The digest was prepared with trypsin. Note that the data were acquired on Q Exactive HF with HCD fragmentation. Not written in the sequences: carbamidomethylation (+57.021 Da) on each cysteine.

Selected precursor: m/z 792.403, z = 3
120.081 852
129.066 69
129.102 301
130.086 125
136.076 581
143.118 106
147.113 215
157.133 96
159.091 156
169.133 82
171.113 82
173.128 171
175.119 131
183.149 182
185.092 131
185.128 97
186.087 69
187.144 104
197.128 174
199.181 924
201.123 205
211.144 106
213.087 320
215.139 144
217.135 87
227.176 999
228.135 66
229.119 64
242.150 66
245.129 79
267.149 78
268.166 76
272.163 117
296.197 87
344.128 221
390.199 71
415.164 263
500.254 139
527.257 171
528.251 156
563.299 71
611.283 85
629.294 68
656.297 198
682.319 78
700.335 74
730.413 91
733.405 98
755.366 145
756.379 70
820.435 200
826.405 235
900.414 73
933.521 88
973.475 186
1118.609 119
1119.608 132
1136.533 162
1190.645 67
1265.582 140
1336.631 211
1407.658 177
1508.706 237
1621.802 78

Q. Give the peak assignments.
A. 147.11 y1, 390.20 y3, 527.26 y4, 656.30 y5, 755.37 y6, 826.41 y7, 973.48 y8, 1136.53 y9, 1265.58 y10, 1336.63 y11, 1407.66 y12, 1508.71 y13, 1621.80 y14, 227.18 b2, 129.10 y1-H2O, 130.09 y1-NH3, 199.18 a2, 143.12 internal AV-CO, 157.13 internal AL-CO, 171.11 internal AV, 183.15 internal IP-CO, 185.09 internal PD-CO, 185.13 internal AL, 187.14 internal LT-CO, 197.13 internal LT-H2O, 201.12 internal VE-CO, 211.14 internal IP, 213.09 internal PD, 215.14 internal LT, 229.12 internal VE, 344.13 internal PDM, 415.16 internal PDMA, 528.25 internal PDMAL, 629.29 internal PDMALT, 120.08 imm(F), 136.08 imm(Y)

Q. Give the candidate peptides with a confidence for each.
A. LLIPDMALTAAEYFAVEHNEK
Certainty: firm

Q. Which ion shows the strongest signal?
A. m/z 227.176 is assigned as b2, that is, the first 2 residues (LL), charge 1+.

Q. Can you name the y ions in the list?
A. y1, y3, y4, y5, y6, y7, y8, y9, y10, y11, y12, y13 and y14.

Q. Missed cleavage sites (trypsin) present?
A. Count: 0.

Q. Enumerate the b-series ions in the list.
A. b2.